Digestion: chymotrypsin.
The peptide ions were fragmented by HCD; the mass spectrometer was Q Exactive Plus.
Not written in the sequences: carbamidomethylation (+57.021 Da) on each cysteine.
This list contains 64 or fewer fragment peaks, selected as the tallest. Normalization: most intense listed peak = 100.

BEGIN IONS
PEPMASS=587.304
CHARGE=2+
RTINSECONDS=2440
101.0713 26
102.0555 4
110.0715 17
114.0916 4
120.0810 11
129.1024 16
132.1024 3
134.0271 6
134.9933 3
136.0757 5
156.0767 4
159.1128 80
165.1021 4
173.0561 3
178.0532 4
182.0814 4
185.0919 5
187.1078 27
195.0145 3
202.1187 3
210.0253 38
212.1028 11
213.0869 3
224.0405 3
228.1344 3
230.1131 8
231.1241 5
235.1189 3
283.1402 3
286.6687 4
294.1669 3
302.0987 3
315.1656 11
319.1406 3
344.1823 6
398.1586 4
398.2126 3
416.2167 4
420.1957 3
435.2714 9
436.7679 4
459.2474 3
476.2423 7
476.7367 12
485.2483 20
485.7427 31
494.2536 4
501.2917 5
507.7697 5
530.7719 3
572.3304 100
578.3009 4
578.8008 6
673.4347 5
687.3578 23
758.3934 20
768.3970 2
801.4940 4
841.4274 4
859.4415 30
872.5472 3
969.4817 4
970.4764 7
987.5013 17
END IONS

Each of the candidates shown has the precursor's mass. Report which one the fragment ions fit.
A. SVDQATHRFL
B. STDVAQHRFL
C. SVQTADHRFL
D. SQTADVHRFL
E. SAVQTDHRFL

Option C: SVQTADHRFL.

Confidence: 99%
Peak assignments:
y4: 572.33
a2: 159.11
y8-NH3++: 485.74
y7: 859.44
b2: 187.11
imm(Q): 101.07
y5: 687.36
y6: 758.39
y8-H2O++: 485.25
imm(H): 110.07
y8: 987.50
imm(F): 120.08
int QT-H2O: 212.10
b3: 315.17
y3: 435.27
int QT: 230.11
y8-NH3: 970.48
precursor-H2O++ 13C: 578.80
y5++: 344.18
y8-H2O: 969.48
precursor-H2O++: 578.30
y7-H2O: 841.43
y8++: 494.25
y1-H2O: 114.09
b4: 416.22
int QT-CO: 202.12
int HR: 294.17
int VQ: 228.13
y1: 132.10